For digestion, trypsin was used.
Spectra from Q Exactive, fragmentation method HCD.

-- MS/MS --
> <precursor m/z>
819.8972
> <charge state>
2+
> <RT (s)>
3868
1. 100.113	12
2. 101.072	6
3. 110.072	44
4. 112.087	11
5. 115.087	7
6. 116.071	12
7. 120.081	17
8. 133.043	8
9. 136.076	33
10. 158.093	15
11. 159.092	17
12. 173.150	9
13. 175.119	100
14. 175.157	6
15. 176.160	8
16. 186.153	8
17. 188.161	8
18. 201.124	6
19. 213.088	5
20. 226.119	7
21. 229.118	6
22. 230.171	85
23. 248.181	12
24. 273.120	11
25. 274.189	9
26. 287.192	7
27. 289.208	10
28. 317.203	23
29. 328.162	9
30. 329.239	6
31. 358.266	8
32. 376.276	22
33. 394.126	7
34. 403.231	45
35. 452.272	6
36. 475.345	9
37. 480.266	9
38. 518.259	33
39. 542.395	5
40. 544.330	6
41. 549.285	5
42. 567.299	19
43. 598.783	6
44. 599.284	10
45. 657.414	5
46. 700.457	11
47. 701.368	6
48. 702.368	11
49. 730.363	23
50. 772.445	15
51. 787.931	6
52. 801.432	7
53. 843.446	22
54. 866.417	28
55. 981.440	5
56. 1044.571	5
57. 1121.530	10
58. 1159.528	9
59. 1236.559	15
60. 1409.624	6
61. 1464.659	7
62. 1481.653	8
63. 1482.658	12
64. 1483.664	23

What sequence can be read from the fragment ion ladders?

Precursor neutral mass is 1637.780 Da (m/z 819.8972, charge state 2+).

y ions read from the C-terminal end; the starting point is water plus a proton (19.018):
y1 175.119: +156.101 = R
y3 403.231: +228.112 = a gap that may be D + L/I, or E + V, or M + P (this step gives no order)
y4 518.259: +115.028 = D
y(n) 1159.528: +641.269 = a stretch that the mass alone does not identify
Gap between the last y ion and the whole peptide (MH+): 479.26 = a gap that may be S + Y, after taking off the terminal +229.16 (this step gives no order)

b series, read from the N-terminus, beginning at a proton (1.007):
b1 317.203: +316.196 = S with the terminal +229.16
b2 480.266: +163.063 = Y
b3 567.299: +87.033 = S
b4 730.363: +163.064 = Y
b5 843.446: +113.083 = L/I
b7 1121.530: +278.084 = a gap that may be D + Y, or M + M(+15.99) (this step gives no order)
b8 1236.559: +115.029 = D
End of the b ladder to MH+ - H2O: 384.22 = a stretch that the mass alone does not identify

From these steps alone: [TMT6plex]-SYSYL<278.084>D<228.112>R. I and L are not distinguished.

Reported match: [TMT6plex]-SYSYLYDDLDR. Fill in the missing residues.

YD accounts for the 278.084 gap (calc. 278.090).
LD accounts for the 228.112 gap (calc. 228.111).
Its calculated mass is 1637.778 Da, and the precursor gives 1637.780.

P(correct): 99%
Peak labels: 112.087: imm(R-NH3), 136.076: imm(Y), 158.093: y1-NH3, 175.119: y1, 201.124: internal DL-CO, 229.118: internal DL, 230.171: cleaved tag, 273.120: y2-NH3, 289.208: a1, 317.203: b1, 394.126: internal YDD, 403.231: y3, 452.272: a2, 480.266: b2, 518.259: y4, 549.285: b3-H2O, 567.299: b3, 702.368: a4, 730.363: b4, 843.446: b5, 1121.530: b7, 1159.528: y9, 1236.559: b8